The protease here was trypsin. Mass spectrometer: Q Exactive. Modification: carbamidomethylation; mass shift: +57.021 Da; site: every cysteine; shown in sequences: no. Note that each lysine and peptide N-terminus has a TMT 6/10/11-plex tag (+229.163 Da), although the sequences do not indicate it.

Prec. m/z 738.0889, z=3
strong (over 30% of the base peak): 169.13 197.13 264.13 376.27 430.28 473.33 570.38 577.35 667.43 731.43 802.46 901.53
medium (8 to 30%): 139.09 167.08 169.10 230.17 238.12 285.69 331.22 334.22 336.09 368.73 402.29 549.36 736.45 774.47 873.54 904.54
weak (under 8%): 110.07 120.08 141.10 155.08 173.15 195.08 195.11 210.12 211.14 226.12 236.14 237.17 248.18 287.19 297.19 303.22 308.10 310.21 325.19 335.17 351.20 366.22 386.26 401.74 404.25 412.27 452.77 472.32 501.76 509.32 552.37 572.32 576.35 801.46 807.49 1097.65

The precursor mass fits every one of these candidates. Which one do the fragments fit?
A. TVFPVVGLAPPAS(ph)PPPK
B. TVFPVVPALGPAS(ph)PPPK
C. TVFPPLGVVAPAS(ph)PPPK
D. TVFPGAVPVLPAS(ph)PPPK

Option: D; peptide: TVFPGAVPVLPAS(ph)PPPK.

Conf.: 99%
Marked peaks: 120.08 -> immonium F | 141.10 -> int. PA-CO | 155.08 -> int. PG | 169.10 -> int. PA | 169.13 -> int. VP-CO | 195.11 -> int. PP | 197.13 -> int. VP | 211.14 -> int. LP | 226.12 -> int. PGA | 230.17 -> tag ion | 237.17 -> y2^2+ | 285.69 -> y3^2+ | 303.22 -> a1 | 310.21 -> int. PVL | 325.19 -> int. PGAV | 331.22 -> b1 | 334.22 -> y4^2+ | 336.09 -> int. PAS(ph) | 368.73 -> y5-H3PO4^2+ | 376.27 -> y1 | 402.29 -> a2 | 404.25 -> y6-H3PO4^2+ | 412.27 -> b2-H2O | 430.28 -> b2 | 452.77 -> y7-H3PO4^2+ | 473.33 -> y2 | 501.76 -> y7^2+ | 509.32 -> y8-H3PO4^2+ | 549.36 -> a3 | 552.37 -> y3-H2O | 570.38 -> y3 | 577.35 -> b3 | 667.43 -> y4 | 731.43 -> b5 | 736.45 -> y5-H3PO4 | 774.47 -> a6 | 802.46 -> b6 | 807.49 -> y6-H3PO4 | 873.54 -> a7 | 901.53 -> b7 | 904.54 -> y7-H3PO4 | 1097.65 -> b9